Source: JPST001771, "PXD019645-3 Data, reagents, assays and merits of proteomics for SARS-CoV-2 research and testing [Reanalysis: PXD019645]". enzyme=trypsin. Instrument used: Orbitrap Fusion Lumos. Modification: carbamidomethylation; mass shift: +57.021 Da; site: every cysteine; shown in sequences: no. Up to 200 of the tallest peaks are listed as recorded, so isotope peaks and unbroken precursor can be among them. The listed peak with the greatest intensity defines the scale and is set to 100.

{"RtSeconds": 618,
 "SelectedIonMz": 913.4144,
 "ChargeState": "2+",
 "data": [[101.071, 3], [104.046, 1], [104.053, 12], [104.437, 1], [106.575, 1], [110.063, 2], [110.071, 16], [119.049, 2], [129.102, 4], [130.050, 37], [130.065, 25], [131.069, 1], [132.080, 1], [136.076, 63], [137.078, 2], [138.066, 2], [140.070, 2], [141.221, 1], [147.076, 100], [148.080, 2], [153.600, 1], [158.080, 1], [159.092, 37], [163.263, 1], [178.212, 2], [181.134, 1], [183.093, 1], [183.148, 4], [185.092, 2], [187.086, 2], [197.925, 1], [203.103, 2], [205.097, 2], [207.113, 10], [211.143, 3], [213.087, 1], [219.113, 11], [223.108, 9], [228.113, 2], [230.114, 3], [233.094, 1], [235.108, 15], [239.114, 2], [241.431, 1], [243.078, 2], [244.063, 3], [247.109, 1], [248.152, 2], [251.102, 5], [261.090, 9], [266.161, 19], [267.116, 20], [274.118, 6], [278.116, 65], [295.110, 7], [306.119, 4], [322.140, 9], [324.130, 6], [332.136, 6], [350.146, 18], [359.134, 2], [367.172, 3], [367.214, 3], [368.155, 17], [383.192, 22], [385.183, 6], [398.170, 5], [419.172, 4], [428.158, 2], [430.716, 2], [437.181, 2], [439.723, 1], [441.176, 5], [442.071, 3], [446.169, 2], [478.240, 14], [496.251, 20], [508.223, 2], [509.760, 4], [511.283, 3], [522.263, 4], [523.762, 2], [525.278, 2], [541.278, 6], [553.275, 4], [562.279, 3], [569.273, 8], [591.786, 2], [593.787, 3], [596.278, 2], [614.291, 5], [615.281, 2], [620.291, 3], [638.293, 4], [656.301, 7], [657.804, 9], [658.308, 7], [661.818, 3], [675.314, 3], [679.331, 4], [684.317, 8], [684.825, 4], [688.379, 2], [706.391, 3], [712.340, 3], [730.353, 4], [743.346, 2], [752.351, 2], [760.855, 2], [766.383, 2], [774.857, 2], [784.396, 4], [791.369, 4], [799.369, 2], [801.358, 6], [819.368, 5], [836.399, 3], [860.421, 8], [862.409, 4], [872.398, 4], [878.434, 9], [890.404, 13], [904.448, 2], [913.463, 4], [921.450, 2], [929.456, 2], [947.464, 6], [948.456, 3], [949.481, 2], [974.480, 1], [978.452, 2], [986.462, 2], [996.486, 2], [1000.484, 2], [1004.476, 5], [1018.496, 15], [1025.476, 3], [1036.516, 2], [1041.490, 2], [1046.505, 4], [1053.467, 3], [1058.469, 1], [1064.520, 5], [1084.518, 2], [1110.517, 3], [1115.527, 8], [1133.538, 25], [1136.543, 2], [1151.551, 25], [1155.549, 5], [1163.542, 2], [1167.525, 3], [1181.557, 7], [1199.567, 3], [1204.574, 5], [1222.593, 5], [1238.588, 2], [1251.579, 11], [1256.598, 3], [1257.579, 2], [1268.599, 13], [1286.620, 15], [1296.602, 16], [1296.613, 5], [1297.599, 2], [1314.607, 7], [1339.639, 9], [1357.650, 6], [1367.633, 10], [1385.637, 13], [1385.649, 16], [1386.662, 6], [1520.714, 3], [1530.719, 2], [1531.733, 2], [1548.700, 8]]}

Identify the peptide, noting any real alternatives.
ETHKPLGDWSYAYMQ (high, 99%)

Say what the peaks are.
| m/z | ion |
|---|---|
| 147.076 | y1 |
| 278.116 | y2 |
| 441.176 | y3 |
| 368.155 | b3 |
| 496.251 | b4 |
| 706.391 | b6 |
| 878.434 | b8 |
| 439.723 | b8(2+) |
| 1064.520 | b9 |
| 1151.551 | b10 |
| 1314.607 | b11 |
| 657.804 | b11(2+) |
| 1385.649 | b12 |
| 1548.700 | b13 |
| 774.857 | b13(2+) |
| 130.050 | y1-NH3 |
| 261.090 | y2-NH3 |
| 213.087 | b2-H2O |
| 350.146 | b3-H2O |
| 478.240 | b4-H2O |
| 688.379 | b6-H2O |
| 860.421 | b8-H2O |
| 430.716 | b8-H2O(2+) |
| 1046.505 | b9-H2O |
| 523.762 | b9-H2O(2+) |
| 1133.538 | b10-H2O |
| 1296.602 | b11-H2O |
| 1367.633 | b12-H2O |
| 684.317 | b12-H2O(2+) |
| 1530.719 | b13-H2O |
| 203.103 | a2 |
| 1036.516 | a9 |
| 1286.620 | a11 |
| 1357.650 | a12 |
| 1520.714 | a13 |
| 183.148 | int. PL-CO |
| 207.113 | int. YA-CO |
| 211.143 | int. PL |
| 223.108 | int. SY-CO |
| 233.094 | int. SY-H2O |
| 235.108 | int. YA |
| 239.114 | int. TH |
| 251.102 | int. SY |
| 266.161 | int. HK |
| 267.116 | int. YM-CO |
| 274.118 | int. WS |
| 295.110 | int. YM |
| 322.140 | int. SYA |
| 359.134 | int. GDW |
| 383.192 | int. PLGD |
| 398.170 | int. YAY |
| 419.172 | int. WSY-H2O |
| 437.181 | int. WSY |
| 446.169 | int. GDWS |
| 569.273 | int. PLGDW |
| 656.301 | int. PLGDWS |
| 101.071 | imm Q |
| 104.053 | imm M |
| 110.071 | imm H |
| 136.076 | imm Y |
| 159.092 | imm W |
| 137.078 | imm Y 13C |
| 148.080 | y1 13C |
| 658.308 | b11(2+) 13C |
| 684.825 | b12-H2O(2+) 13C |
| 1297.599 | b11-H2O 13C |
| 1386.662 | b12 13C |
| 1531.733 | b13-H2O 13C |

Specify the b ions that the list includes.
b3, b4, b6, b8, b9, b10, b11, b12 and b13.